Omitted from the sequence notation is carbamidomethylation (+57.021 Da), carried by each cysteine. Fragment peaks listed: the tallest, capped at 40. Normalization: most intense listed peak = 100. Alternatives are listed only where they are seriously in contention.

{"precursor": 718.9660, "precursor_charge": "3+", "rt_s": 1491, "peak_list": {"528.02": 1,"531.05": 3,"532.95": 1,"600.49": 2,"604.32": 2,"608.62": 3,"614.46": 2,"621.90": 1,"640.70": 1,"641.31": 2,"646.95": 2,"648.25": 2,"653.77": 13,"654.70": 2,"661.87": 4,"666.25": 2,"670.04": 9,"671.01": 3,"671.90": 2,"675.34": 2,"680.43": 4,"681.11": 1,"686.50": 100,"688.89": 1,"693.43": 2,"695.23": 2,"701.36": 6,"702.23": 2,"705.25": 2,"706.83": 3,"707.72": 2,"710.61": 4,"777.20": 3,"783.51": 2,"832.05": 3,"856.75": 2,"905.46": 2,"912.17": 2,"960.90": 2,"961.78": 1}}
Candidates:
- S[Phospho]EEEQSSAS[Phospho]VKKDETNVK (0.25)
- SEEEQS[Phospho]SAS[Phospho]VKKDETNVK (0.25)
- SEEEQSS[Phospho]AS[Phospho]VKKDETNVK (0.10)
- S[Phospho]EEEQSS[Phospho]ASVKKDETNVK (0.10)
Neutral mass: 2153.876 Da
Fragment matches, taking the likeliest candidate: 531.05 -> y9++; 661.87 -> b11++; 783.51 -> b13++; 686.50 -> prec-H3PO4+++

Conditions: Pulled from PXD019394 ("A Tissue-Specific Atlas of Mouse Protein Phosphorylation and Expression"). Sampled organism(s): Mus musculus. Recorded for this sample: run type: fraction series; material: testis; extract: phosphopeptides, SCX-IMAC enrichment; fraction: 9. Proteolytic enzyme: trypsin. MS/MS on LTQ Orbitrap, fragmentation by CID. Expect fragment mass errors of up to 0.5 m/z.